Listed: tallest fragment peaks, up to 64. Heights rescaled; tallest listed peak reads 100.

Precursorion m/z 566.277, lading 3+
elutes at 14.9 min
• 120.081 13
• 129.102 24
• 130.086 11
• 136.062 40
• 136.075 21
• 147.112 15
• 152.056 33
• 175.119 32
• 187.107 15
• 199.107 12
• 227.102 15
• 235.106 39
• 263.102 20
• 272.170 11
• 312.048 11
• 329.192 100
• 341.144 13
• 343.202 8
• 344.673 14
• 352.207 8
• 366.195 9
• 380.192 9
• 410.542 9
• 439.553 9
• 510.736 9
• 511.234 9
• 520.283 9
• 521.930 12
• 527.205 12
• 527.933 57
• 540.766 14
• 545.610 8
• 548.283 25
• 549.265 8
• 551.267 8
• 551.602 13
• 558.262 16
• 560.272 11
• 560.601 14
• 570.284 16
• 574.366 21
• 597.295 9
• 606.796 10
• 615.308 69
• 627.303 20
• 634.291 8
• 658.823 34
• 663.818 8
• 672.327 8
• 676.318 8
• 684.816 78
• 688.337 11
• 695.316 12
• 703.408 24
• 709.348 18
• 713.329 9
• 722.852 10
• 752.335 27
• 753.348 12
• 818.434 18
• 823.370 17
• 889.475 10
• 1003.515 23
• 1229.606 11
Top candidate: DFTPRPPRGDNDGPR
Match probability: 99%
Modifications: none; Elemental formula: C71H109N25O24; Explained intensity: 43%; Bonds covered: 8 of 14; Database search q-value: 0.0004; Protein: DEAD-box RNA helicase-like protein (CCNA_01546, A0A0H3C896); Species: Caulobacter vibrioides; Stretches of unproven order: T3-R5, P6-D10
Fragment ions: 120.081 imm(F), 175.119 y1, 235.106 a2, 263.102 b2, 272.170 y2, 329.192 y3, 527.933 y14(3+), 540.766 y10(2+), 558.262 y5, 560.272 p-18(3+), 560.601 p-17(3+), 570.284 b10(2+), 627.303 b11(2+), 658.823 y12-17(2+), 684.816 b12(2+), 709.348 y13-17(2+), 713.329 b13(2+), 753.348 b14-17(2+)

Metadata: The sample was obtained from Caulobacter vibrioides NA1000. The sample: strain: NA1000; material: cells; genotype: wild type; time: exponential phase; medium: PYE; extract: SCX fraction, IMAC phosphopeptide enrichment. Digestion: trypsin. Mass spectrometer: Q Exactive. Fragmentation method: HCD.